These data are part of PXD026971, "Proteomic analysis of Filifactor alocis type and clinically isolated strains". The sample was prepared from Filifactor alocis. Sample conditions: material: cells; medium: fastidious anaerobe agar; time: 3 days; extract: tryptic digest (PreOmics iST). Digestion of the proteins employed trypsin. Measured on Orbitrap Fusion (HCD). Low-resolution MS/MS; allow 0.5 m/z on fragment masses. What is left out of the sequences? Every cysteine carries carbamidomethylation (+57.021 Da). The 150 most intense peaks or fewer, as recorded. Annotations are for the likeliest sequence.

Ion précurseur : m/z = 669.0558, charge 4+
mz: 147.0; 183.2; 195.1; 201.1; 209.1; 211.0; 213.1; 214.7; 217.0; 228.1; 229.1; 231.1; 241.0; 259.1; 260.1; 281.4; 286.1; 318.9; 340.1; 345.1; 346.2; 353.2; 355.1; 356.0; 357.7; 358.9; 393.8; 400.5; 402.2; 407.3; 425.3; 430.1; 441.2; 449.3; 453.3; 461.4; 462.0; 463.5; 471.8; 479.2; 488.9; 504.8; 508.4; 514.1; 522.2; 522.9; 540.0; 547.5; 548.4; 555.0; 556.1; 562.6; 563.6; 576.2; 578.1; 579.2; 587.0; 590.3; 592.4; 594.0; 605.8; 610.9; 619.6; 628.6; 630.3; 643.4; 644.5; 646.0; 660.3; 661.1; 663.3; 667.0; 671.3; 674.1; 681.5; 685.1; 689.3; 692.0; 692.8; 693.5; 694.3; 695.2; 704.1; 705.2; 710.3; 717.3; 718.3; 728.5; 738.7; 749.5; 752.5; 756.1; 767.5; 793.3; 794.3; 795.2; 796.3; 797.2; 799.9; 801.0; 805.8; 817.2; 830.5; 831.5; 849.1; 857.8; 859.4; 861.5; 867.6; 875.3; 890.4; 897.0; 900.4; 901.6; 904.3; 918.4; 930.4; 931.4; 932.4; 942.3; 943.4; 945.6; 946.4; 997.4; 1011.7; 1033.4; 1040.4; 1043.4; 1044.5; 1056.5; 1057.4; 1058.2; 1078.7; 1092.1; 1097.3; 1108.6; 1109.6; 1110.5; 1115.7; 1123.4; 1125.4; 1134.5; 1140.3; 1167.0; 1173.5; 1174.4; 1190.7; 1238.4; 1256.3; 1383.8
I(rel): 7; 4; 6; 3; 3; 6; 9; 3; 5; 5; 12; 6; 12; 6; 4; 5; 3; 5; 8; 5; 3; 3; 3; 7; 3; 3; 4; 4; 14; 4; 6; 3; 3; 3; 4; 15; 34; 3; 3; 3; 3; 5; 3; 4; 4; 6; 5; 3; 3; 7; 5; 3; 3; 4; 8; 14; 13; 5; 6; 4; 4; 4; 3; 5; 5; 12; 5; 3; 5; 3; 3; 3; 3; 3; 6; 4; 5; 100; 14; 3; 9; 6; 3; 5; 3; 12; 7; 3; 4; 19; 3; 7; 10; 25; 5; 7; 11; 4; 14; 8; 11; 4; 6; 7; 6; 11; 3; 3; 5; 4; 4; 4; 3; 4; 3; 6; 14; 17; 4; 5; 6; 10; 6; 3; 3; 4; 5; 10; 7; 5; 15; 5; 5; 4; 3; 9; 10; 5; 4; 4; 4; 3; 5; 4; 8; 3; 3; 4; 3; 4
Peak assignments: 147.0 -> y1, 579.2 -> y5, 694.3 -> y6, 793.3 -> y7, 930.4 -> y8, 1043.4 -> y9, 587.0 -> y10++, 643.4 -> y11++, 692.0 -> y12++, 462.0 -> y12+++, 749.5 -> y13++, 857.8 -> y15++, 931.4 -> y16++, 767.5 -> y20+++, 259.1 -> b2, 241.0 -> b2-H2O, 796.3 -> b7-NH3, 1057.4 -> b9-H2O, 794.3 -> y7 M+1, 797.2 -> b7-NH3 M+1, 1044.5 -> y9 M+1, 1058.2 -> b9-H2O M+1
Best candidate: EEDSTHNFDTDPIELHVDGDFIK
P(correct): 0.99
Could also be: none in contention
Modified residues: none; Molecular formula: C116H169N29O44; Precursor mass error: +2.3 ppm; Share of listed intensity explained: 36%; Cleavages seen: 14 of 22; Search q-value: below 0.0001; Measured neutral mass: 2672.194 Da; Order not fixed by the main ion series: S4-N7, D9-T10, G19-I22